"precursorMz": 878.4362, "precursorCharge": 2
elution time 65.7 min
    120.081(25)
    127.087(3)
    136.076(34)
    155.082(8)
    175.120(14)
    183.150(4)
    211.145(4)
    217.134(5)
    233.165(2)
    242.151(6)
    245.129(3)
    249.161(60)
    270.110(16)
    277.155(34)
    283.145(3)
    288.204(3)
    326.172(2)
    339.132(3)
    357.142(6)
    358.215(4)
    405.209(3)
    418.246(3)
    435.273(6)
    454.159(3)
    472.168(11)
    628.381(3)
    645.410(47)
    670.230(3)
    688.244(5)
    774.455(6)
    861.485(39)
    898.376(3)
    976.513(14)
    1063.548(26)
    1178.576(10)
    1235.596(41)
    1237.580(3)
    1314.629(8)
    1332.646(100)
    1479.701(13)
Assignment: IYFPGDSDSEPIFIR (confident)
Formula: C82H118N18O25
Theoretical neutral mass: 1754.8516 Da
Mass error: +3.6 ppm
Matched intensity: 92%
Bonds covered: 12 of 14
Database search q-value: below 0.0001
Residues the ladder does not order: I1-Y2, P11-I12
Peaks accounted for: 175.120 y1, 288.204 y2, 435.273 y3, 645.410 y5, 774.455 y6, 861.485 y7, 976.513 y8, 1063.548 y9, 1178.576 y10, 1235.596 y11, 1332.646 y12, 277.155 b2, 418.246 y3-NH3, 628.381 y5-NH3, 1314.629 y12-H2O, 249.161 a2, 127.087 internal PG-CO, 155.082 internal PG, 183.150 internal PI-CO, 211.145 internal PI, 217.134 internal FP-CO, 245.129 internal FP, 270.110 internal PGD, 357.142 internal PGDS, 358.215 internal PIF, 472.168 internal PGDSD, 120.081 imm(F), 136.076 imm(Y)

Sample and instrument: Recorded for this sample: material: cell pellet. The enzyme used for digestion was trypsin. The instrument was Q Exactive.